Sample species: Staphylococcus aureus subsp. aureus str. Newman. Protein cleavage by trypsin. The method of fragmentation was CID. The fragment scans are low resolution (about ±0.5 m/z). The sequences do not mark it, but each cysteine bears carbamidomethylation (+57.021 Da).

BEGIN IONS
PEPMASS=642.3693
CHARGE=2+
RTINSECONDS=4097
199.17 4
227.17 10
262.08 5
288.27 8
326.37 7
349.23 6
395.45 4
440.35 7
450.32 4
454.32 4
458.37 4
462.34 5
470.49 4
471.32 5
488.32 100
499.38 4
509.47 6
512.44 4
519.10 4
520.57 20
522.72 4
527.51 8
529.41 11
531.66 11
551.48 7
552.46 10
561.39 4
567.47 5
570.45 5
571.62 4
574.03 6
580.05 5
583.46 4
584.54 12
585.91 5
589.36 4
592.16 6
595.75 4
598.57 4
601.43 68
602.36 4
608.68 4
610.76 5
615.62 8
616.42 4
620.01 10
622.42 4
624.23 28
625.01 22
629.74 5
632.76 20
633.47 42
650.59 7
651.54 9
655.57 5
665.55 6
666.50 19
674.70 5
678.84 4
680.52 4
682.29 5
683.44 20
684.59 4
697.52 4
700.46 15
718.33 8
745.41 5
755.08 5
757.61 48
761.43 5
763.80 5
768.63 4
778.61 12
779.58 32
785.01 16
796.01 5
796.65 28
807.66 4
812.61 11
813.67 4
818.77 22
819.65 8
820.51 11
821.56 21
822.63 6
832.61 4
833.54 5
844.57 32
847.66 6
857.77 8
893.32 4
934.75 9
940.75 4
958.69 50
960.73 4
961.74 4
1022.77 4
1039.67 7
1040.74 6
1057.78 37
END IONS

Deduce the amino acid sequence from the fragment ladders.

With m/z 642.3693 and charge 2+, the precursor has a neutral mass of 1282.724 Da.

y-ion series, C-terminus onward, starting at 19.018 (water plus a proton):
y? 488.32: +469.30 = an unresolved gap
y? 601.43: +113.11 = L/I
y? 700.46: +99.03 = V
y? 757.61: +57.15 = G
y? 844.57: +86.96 = S
y? 958.69: +114.12 = N
y? 1057.78: +99.09 = V
Gap between the last y ion and the whole peptide (MH+): 225.95 = a gap, perhaps E + P, or L/I + L/I

Starting from a proton (1.007), the b series reads from the N-terminus:
b2 227.17: +226.16 = a gap, perhaps E + P, or L/I + L/I
b3 326.37: +99.20 = V
b4 440.35: +113.98 = N
b5 527.51: +87.16 = S
b6 584.54: +57.03 = G
b7 683.44: +98.90 = V
b8 796.65: +113.21 = L/I
b10 1022.77: +226.12 = a gap, perhaps E + P, or L/I + L/I
From the last b ion up to MH+ less water: 242.95 = a gap, perhaps D + K/Q, or E + N, or G + W, or R + S

The steps fix <gap 226.16>VNSGVL<gap 226.12><gap 242.95>, where a mass stands for residues that they leave open. L is written for L/I.

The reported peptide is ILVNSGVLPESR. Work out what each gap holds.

IL accounts for the 226.16 gap (calc. 226.168).
PE accounts for the 226.12 gap (calc. 226.095).
SR accounts for the 242.95 gap (calc. 243.133).
Calculated mass 1282.725 Da; observed 1282.724 Da.

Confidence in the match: 0.99
Peak assignments:
227.17	b(2)
326.37	b(3)
440.35	b(4)
488.32	y(4)
499.38	a(5)
509.47	b(5)-18
520.57	y(10)-18^2
527.51	b(5)
529.41	y(10)^2
567.47	b(6)-17
583.46	y(5)-18
584.54	b(6)
601.43	y(5)
602.36	y(5) M+1
633.47	parent-18^2
665.55	b(7)-18
666.50	b(7)-17
683.44	b(7)
684.59	b(7) M+1
700.46	y(6)
757.61	y(7)
778.61	b(8)-18
779.58	b(8)-17
796.65	b(8)
844.57	y(8)
958.69	y(9)
1022.77	b(10)
1039.67	y(10)-18
1057.78	y(10)